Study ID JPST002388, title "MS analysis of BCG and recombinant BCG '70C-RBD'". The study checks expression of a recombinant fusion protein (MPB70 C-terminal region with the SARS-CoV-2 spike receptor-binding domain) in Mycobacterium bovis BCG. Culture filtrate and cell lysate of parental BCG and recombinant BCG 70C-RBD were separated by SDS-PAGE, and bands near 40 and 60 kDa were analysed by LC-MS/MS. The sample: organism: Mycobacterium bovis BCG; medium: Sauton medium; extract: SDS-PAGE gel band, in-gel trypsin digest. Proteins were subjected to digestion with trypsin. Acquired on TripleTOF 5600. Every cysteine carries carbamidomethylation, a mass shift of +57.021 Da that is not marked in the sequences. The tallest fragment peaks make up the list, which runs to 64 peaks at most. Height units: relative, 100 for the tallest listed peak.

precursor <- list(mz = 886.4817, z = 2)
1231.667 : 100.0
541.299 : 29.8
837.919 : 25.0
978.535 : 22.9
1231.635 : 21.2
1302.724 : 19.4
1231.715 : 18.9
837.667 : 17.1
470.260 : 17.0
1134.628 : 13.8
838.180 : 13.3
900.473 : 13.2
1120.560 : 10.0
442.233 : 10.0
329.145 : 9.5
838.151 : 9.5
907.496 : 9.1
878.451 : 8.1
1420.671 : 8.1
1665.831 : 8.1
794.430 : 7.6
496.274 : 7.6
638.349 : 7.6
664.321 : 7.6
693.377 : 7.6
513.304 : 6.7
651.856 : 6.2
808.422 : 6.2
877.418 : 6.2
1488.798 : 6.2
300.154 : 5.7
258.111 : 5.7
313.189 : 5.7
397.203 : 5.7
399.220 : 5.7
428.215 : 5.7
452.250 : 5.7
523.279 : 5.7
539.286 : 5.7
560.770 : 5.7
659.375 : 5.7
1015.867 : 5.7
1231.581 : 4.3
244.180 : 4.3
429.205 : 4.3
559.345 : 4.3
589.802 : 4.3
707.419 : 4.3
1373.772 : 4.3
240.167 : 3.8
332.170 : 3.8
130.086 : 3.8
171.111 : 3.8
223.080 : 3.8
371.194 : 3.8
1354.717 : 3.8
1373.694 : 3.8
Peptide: AVLDAAPGVAVDYLELR
Posterior probability: 99%
Modifications: none
Calculated mass: 1770.9516 Da
Explained intensity: 53%
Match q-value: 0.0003
Measured neutral mass: 1770.949 Da
Order not fixed by the main ion series: A1-V2, Y13-R17
Peak identities:
| m/z | ion |
|---|---|
| 693.377 | y5 |
| 808.422 | y6 |
| 907.496 | y7 |
| 978.535 | y8 |
| 539.286 | y9^2 |
| 1134.628 | y10 |
| 1231.667 | y11 |
| 1302.724 | y12 |
| 651.856 | y12^2 |
| 1373.772 | y13 |
| 1488.798 | y14 |
| 171.111 | b2 |
| 399.220 | b4 |
| 470.260 | b5 |
| 541.299 | b6 |
| 638.349 | b7 |
| 794.430 | b9 |
| 513.304 | y4-17 |
| 452.250 | b5-18 |
| 523.279 | b6-18 |
| 258.111 | int(DAA) |
| 300.154 | int(LDA) |
| 371.194 | int(LDAA) |